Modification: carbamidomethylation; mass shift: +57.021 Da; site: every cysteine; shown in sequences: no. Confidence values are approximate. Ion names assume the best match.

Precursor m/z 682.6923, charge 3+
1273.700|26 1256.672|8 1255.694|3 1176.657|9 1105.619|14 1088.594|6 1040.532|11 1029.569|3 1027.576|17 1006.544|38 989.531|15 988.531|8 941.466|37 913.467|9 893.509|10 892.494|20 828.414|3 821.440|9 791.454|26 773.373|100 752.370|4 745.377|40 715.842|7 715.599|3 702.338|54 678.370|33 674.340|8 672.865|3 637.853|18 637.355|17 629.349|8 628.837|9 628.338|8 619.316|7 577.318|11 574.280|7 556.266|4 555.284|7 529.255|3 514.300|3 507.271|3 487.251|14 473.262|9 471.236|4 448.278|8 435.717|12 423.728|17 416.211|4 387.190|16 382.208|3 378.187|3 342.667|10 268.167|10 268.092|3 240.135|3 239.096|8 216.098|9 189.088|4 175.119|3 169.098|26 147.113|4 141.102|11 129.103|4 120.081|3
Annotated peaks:
- y1-H2O, 129.103
- int AP-CO, 141.102
- y1, 147.113
- int AP, 169.098
- int ST, 189.088
- int SQ, 216.098
- int APA, 240.135
- int PAV, 268.167
- b6-H2O++, 342.667
- b7-H2O++, 378.187
- int PAVN, 382.208
- b7++, 387.190
- b3, 416.211
- b8++, 435.717
- y4, 448.278
- b9++, 471.236
- b4, 487.251
- b5-H2O, 556.266
- b5, 574.280
- y5, 577.318
- b12-H2O++, 619.316
- y12-NH3++, 628.837
- y12++, 637.355
- y12++ iso1, 637.853
- y13++, 672.865
- a6, 674.340
- y6, 678.370
- b6, 702.338
- a7, 745.377
- b7, 773.373
- y7, 791.454
- y8, 892.494
- a9, 913.467
- b9, 941.466
- y9-H2O, 988.531
- y9-NH3, 989.531
- y9, 1006.544
- b10, 1040.532
- y10-NH3, 1088.594
- y10, 1105.619
- y11, 1176.657
- y12-H2O, 1255.694
- y12-NH3, 1256.672
- y12, 1273.700
Call: RQMASQAPAVNTLTESTLK, probability 0.99
Mass error: -1.2 ppm | Share of listed intensity explained: 84% | Protein's organism: Homo sapiens | Observed mass: 2045.055 Da | Order taken from the database: R1-M3, S16-L18

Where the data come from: Species: Homo sapiens. The digest was prepared with trypsin. For these spectra the fragmentation method was HCD.